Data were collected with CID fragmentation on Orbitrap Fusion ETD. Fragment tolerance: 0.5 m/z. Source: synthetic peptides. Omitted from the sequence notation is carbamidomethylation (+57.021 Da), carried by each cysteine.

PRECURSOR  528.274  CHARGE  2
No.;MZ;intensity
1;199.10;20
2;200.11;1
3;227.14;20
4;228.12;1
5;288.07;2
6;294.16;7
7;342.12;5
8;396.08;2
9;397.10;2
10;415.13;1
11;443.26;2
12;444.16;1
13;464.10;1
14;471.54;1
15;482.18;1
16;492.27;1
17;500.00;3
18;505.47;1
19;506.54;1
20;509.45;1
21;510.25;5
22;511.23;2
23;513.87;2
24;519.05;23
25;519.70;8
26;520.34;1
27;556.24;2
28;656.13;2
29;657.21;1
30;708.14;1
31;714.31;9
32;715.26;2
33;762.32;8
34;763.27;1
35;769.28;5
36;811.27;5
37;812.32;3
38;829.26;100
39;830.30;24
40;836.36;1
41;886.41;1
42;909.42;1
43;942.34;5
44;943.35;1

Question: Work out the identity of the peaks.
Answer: [(199.10, "a2"), (227.14, "b2"), (294.16, "y2"), (342.12, "b3"), (519.05, "prec-H2O++"), (556.24, "y4"), (714.31, "y6"), (715.26, "y6 isotope"), (762.32, "b7"), (763.27, "b7 isotope"), (811.27, "y7-H2O"), (829.26, "y7"), (830.30, "y7 isotope"), (909.42, "b8"), (942.34, "y8"), (943.35, "y8 isotope")]

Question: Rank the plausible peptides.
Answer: IIDGTFDFK
P(correct): 0.99

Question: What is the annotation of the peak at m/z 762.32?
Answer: The ion at m/z 762.32 is b7, corresponding to the first 7 residues (IIDGTFD), charge 1+.